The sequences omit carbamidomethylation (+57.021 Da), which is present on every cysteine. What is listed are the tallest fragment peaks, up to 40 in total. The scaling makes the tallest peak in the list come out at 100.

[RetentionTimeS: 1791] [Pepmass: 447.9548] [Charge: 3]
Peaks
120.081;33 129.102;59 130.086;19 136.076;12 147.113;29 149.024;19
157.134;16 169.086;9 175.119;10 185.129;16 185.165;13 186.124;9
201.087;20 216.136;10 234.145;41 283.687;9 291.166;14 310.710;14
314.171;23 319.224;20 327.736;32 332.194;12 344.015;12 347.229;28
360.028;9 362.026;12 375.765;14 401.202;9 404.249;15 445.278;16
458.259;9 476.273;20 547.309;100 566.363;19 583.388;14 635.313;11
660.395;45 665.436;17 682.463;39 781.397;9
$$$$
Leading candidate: KKLVNVIAELSK - 0.99
PTMs: none
Formula: C61H112N16O17
Calculated mass: 1340.8391 Da
Mass error: +2.6 ppm
Explained intensity: 65%
Bonds covered: 8 of 11
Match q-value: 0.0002
Protein match: Adenylosuccinate lyase (purB, B0MBN7)
Position in protein: 125-136
Organism: Anaerostipes caccae
Order not fixed by the main ion series: L3-N5
Fragment assignments:
ion	m/z
b2^2+	129.10
y1-NH3	130.09
y1	147.11
IA-CO internal	157.13
IA internal	185.13
AE internal	201.09
y2-H2O	216.14
y2	234.15
b5-NH3^2+	283.69
IAE internal	314.17
y3	347.23
AELS internal	401.20
y4-H2O	458.26
y4	476.27
y5	547.31
b5-NH3	566.36
b5	583.39
y6	660.40
b6-NH3	665.44
b6	682.46

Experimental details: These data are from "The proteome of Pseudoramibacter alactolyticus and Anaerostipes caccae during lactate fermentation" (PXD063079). The study's record names Anaerostipes caccae and Pseudoramibacter alactolyticus. Experimental condition: material: cells; time: mid-exponential phase. Protease for the digest: trypsin. Precursors were fragmented using HCD; instrument: Q Exactive.